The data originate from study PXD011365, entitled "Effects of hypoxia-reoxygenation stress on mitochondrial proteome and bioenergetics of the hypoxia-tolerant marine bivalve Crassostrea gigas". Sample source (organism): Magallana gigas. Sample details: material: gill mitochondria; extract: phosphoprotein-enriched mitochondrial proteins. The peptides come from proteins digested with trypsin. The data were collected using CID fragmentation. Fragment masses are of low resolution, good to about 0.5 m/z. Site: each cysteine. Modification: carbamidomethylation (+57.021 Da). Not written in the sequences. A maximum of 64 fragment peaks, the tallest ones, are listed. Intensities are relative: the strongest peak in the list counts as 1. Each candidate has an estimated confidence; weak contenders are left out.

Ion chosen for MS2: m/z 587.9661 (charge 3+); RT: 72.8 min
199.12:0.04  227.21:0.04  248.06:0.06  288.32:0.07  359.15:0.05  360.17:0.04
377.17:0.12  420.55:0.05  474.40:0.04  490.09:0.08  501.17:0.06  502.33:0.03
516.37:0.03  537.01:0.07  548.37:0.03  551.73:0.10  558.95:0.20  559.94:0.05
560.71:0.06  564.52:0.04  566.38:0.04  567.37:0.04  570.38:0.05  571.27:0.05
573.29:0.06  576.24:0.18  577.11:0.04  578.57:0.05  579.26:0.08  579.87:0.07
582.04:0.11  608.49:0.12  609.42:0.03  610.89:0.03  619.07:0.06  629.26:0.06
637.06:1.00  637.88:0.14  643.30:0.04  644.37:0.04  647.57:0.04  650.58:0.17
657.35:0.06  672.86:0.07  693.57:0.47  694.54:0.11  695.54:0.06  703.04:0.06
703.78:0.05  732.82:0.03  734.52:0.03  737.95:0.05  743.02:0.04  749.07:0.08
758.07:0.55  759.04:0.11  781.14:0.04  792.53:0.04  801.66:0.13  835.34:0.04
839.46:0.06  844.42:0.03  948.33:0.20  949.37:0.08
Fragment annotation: 501.17 is y4 | 629.26 is y5 +K | 839.46 is y7 +PL | 558.95 is y9(2+) +YN | 608.49 is y10(2+) +V | 637.06 is y11(2+) +G | 693.57 is y12(2+) +L | 758.07 is y13(2+) +E | 801.66 is y14(2+) +S | 248.06 is b2 +CS | 377.17 is b3 +E | 490.09 is b4 +L | 749.07 is y13-H2O(2+) | 582.04 is precursor-H2O(3+)
Shortlist:
#1 CSELGVYNPLKPQEK | 99%
Modified residues: only the fixed ones
Mass error: -0.1 ppm
Matched intensity: 50%
Backbone bonds with an ion: 9 of 14
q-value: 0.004
Observed mass: 1760.876 Da
Residues the ladder does not order: Y7-N8, P9-L10, P12-K15